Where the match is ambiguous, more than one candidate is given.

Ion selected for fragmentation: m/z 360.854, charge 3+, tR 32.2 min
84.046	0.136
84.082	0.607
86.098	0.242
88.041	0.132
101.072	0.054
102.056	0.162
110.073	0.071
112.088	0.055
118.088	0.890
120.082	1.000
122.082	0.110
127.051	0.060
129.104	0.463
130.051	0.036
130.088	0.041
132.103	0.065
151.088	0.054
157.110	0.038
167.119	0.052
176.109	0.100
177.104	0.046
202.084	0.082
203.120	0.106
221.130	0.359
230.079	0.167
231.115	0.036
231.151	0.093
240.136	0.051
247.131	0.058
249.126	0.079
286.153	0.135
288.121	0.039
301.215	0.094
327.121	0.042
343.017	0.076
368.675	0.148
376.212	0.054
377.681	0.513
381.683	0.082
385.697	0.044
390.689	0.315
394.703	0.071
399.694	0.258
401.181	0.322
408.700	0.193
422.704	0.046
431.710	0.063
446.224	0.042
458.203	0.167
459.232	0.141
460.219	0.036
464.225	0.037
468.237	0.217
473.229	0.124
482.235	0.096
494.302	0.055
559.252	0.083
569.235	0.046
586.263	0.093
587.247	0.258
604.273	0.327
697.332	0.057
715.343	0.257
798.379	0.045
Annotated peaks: immonium E-H2O at 84.046 | immonium K-NH3 at 84.082 | immonium D at 88.041 | immonium E at 102.056 | immonium R-NH3 at 112.088 | y1 at 118.088 | immonium F at 120.082 | b2 at 286.153 | b7-H2O^2+ at 399.694 | b3 at 401.181 | b7^2+ at 408.700 | b4 at 458.203 | b8-H2O^2+ at 473.229 | b8^2+ at 482.235 | y4 at 494.302 | a5 at 559.252 | b5-H2O at 569.235 | b5 at 587.247 | b6-H2O at 697.332 | b6 at 715.343 | b7-H2O at 798.379
Possible sequences:
  REDGEKTFV, probability 99%
Modifications: none
Molecular formula: C46H73N13O17
Calculated mass: 1079.5247 Da
Matched intensity: 51%
Backbone bonds with an ion: 7 of 8
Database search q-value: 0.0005
Protein match: Polycomb protein SUZ12 (SUZ12, Q15022)
Location: 288-296
Taxon: Homo sapiens
Residues whose order the peaks leave open: R1-E2

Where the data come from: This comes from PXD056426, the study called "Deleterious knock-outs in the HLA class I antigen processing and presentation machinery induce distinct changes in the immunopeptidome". Origin (species): Homo sapiens. Protease treatment was omitted before the peptides were measured. The fragmentation method was HCD, and the measurements were made on Q Exactive HF.